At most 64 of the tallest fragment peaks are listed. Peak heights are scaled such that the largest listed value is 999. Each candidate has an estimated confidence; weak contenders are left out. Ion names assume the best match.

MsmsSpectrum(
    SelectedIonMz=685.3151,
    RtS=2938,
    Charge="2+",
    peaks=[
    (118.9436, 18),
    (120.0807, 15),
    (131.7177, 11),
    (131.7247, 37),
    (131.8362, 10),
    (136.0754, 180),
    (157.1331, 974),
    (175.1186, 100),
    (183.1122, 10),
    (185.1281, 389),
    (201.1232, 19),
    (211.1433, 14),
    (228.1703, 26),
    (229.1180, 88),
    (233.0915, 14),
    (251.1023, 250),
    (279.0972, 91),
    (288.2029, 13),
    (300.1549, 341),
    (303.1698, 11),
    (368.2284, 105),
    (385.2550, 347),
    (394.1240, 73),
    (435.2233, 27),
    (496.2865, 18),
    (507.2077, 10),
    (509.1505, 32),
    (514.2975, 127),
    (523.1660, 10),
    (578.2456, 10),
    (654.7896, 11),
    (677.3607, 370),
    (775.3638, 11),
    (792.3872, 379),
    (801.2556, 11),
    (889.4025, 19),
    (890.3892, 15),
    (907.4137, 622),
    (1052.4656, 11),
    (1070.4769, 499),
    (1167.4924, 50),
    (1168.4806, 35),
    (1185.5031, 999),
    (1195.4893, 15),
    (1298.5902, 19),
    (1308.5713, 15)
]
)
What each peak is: 175.1186 is y1 | 288.2029 is y2 | 385.2550 is y3 | 514.2975 is y4 | 677.3607 is y5 | 792.3872 is y6 | 907.4137 is y7 | 1070.4769 is y8 | 1185.5031 is y9 | 1298.5902 is y10 | 185.1281 is b2 | 300.1549 is b3 | 578.2456 is b5 | 368.2284 is y3-NH3 | 496.2865 is y4-H2O | 775.3638 is y6-NH3 | 889.4025 is y7-H2O | 890.3892 is y7-NH3 | 1052.4656 is y8-H2O | 1167.4924 is y9-H2O | 1168.4806 is y9-NH3 | 157.1331 is a2 | 201.1232 is internal LD-CO | 211.1433 is internal PL | 229.1180 is internal LD | 251.1023 is internal DY-CO | 279.0972 is internal DY | 394.1240 is internal DYD | 507.2077 is internal LDYD | 509.1505 is internal DYDD | 523.1660 is internal DDYE | 136.0754 is Y immonium
Matches:
#1 ALDYDDYEPLR [firm, 99%]
Mods: none
Chemical formula: C61H88N14O22
Calculated mass: 1368.6198 Da
Intensity explained: 96%
Bond coverage: 10 of 10
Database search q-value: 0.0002

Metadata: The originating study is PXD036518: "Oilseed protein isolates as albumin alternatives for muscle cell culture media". The study tests bulk oilseed protein isolates from rapeseed, cottonseed and soybean as cheap replacements for recombinant albumin in serum-free media for bovine muscle stem cells. The isolates were characterized by shotgun proteomics to relate their protein composition to their function in culture. Experimental condition: organism: Brassica napus; material: rapeseed protein isolate; extract: alkaline extraction, acid precipitation, soluble at pH 7.2, ultrafiltration 3 kDa. The digestion used trypsin. The fragmentation method was HCD, and the measurements were made on Orbitrap Exploris 480.